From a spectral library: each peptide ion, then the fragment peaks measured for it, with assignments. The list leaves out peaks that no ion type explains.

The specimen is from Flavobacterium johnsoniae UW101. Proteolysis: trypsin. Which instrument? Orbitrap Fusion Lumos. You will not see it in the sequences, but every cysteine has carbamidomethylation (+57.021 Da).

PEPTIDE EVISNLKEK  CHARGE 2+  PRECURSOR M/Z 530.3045
102.054 4 "a1"
129.102 19 "y1-H2O"
130.086 6 "y1-NH3"
147.112 10 "y1"
201.123 90 "a2"
202.082 7 "int SN"
211.107 15 "b2-H2O"
229.118 34 "b2"
242.186 5 "int LK"
258.144 7 "y2-H2O"
276.155 8 "y2"
315.166 8 "int ISN"
324.191 8 "b3-H2O"
342.202 3 "b3"
359.708 8 "y6^2+"
404.250 14 "y3"
411.223 3 "b4-H2O"
416.250 21 "y7^2+"
428.250 5 "int ISNL"
443.262 3 "int SNLK"
465.783 3 "y8^2+"
517.333 8 "y4"
521.299 38 "prec-H2O^2+"
614.354 3 "y5-NH3"
631.375 18 "y5"
638.348 5 "b6-H2O"
700.394 3 "y6-H2O"
701.382 10 "y6-NH3"
718.407 100 "y6"
813.478 3 "y7-H2O"
814.469 2 "y7-NH3"
831.490 78 "y7"
895.485 5 "b8-H2O"
913.495 2 "b8"
Match confidence: very high

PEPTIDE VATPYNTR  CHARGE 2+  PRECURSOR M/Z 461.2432
112.086 2 "imm(R-NH3)"
136.075 4 "imm(Y)"
143.117 22 "a2"
153.102 3 "b2-H2O"
171.112 48 "b2"
173.092 7 "int AT"
175.118 7 "y1"
181.097 6 "int TP-H2O"
199.107 3 "int TP"
244.166 2 "a3"
272.160 7 "b3"
276.167 4 "y2"
325.666 48 "y5^2+"
367.184 12 "y6-H2O^2+"
373.183 3 "y3-NH3"
376.191 5 "y6^2+"
390.209 18 "y3"
402.703 12 "y7-H2O^2+"
553.272 42 "y4"
633.300 7 "y5-NH3"
650.325 100 "y5"
751.372 28 "y6"
804.397 5 "y7-H2O"
822.409 15 "y7"
Match confidence: very high